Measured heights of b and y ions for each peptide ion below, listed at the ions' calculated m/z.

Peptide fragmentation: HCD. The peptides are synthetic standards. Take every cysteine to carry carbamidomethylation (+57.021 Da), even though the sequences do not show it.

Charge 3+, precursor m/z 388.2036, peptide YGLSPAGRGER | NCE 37
175.1190	71	y1
221.0921	28	b2
259.1457	6	y4^2+
287.6564	7	y5^2+
304.1616	2	y2
323.1750	14	y6^2+
361.1830	22	y3
371.7014	100	y7^2+
415.2174	81	y8^2+
421.2082	1	b4
471.7594	28	y9^2+
500.2701	99	y10^2+
574.3056	4	y5
645.3427	7	y6
742.3954	16	y7
829.4275	5	y8

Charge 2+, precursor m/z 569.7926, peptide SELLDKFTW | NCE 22
205.0972	59	y1
217.0819	100	b2
306.1448	20	y2
330.1660	58	b3
443.2500	14	b4
453.2133	3	y3
461.7553	25	y7^2+
467.7477	3	b8^2+
526.2766	2	y8^2+
558.2770	5	b5
581.3082	8	y4
686.3719	4	b6
696.3351	58	y5
809.4192	71	y6
833.4404	17	b7
922.5033	78	y7
934.4880	61	b8

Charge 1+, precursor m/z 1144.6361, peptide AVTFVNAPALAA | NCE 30
171.1128	6	b2
272.1605	29	b3
274.1761	11	y3
419.2289	47	b4
442.2660	100	y5
513.3031	19	y6
518.2973	22	b5
632.3402	15	b6
703.3774	82	b7
871.4672	6	b9
984.5513	7	b10

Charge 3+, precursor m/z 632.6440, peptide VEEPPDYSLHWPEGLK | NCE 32
147.1128	6	y1
229.1183	48	b2
260.1969	2	y2
317.2183	9	y3
358.1609	6	b3
433.7296	2	y7^2+
446.2609	2	y4
533.7877	2	y9^2+
543.3137	31	y5
615.3193	8	y10^2+
672.8328	5	y11^2+
721.3591	37	y12^2+
729.3930	15	y6
769.8856	100	y13^2+
834.4069	2	y14^2+
866.4519	8	y7
979.5359	3	y8
1066.5680	6	y9
1229.6313	3	y10
1344.6583	2	y11
1441.7111	8	y12

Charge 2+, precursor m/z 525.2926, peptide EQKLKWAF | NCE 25
166.0863	92	y1
237.1234	58	y2
258.1085	28	b2
386.2034	71	b3
396.7420	18	y6^2+
407.2345	5	b6^2+
423.2027	25	y3
442.7531	47	b7^2+
460.7713	34	y7^2+
499.2875	22	b4
551.2977	49	y4
627.3824	30	b5
664.3817	57	y5
792.4767	100	y6
813.4617	15	b6
884.4988	25	b7

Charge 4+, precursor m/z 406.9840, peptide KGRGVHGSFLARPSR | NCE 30
318.1904	24	b6^2+
359.2037	14	y3
376.5405	28	y10^3+
423.7509	10	y7^2+
463.7514	3	b9^2+
467.2669	17	y8^2+
495.7776	100	y9^2+
499.6113	55	y14^3+
564.3071	7	y10^2+

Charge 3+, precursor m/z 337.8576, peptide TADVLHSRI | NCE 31
132.1019	2	y1
173.0921	6	b2
256.6506	45	y4^2+
288.1190	3	b3
288.2030	4	y2
313.1927	17	y5^2+
362.7269	6	y6^2+
375.2350	36	y3
420.2403	6	y7^2+
455.7589	2	y8^2+
512.2939	100	y4
625.3780	49	y5
724.4464	10	y6
839.4734	4	y7

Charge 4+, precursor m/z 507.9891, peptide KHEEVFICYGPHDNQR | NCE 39
175.1190	46	y1
256.1245	3	y6^3+
262.6268	6	b4^2+
266.1612	31	b2
303.1775	12	y2
312.1610	8	b5^2+
335.1568	62	y5^2+
383.6832	49	y6^2+
385.6952	4	b6^2+
395.2037	9	b3
412.1939	70	y7^2+
417.2205	71	y3
493.7256	54	y8^2+
524.2463	21	b4
532.2474	68	y4
573.7409	70	y9^2+
623.3148	38	b5
630.2830	13	y10^2+
669.3063	44	y5
703.8171	3	y11^2+
749.3508	6	b12^2+
766.3591	52	y6
770.3832	33	b6
823.3806	100	y7
883.4672	6	b7
986.4438	37	y8
1146.4745	11	y9

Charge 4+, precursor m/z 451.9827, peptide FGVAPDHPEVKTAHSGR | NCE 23
205.0972	23	b2
304.1656	8	b3
314.6617	3	y6^2+
361.1965	7	y10^3+
375.2027	3	b4
406.8828	7	y11^3+
428.2434	8	y8^2+
445.2251	2	y12^3+
477.5760	85	y13^3+
501.2551	100	y14^3+
534.2778	36	y15^3+
541.2911	16	y10^2+
553.2850	71	y16^3+
609.8206	5	y11^2+
628.3162	5	y6
667.3340	5	y12^2+
715.8604	33	y13^2+
751.3790	10	y14^2+

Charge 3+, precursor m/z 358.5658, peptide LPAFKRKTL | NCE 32
132.1019	10	y1
211.1441	3	b2
233.1496	9	y2
323.2239	5	y5^2+
361.2445	6	y3
396.7581	36	y6^2+
432.2767	86	y7^2+
471.7978	8	b8^2+
480.8031	80	y8^2+
517.3456	22	y4
645.4406	58	y5
792.5090	100	y6
863.5461	99	y7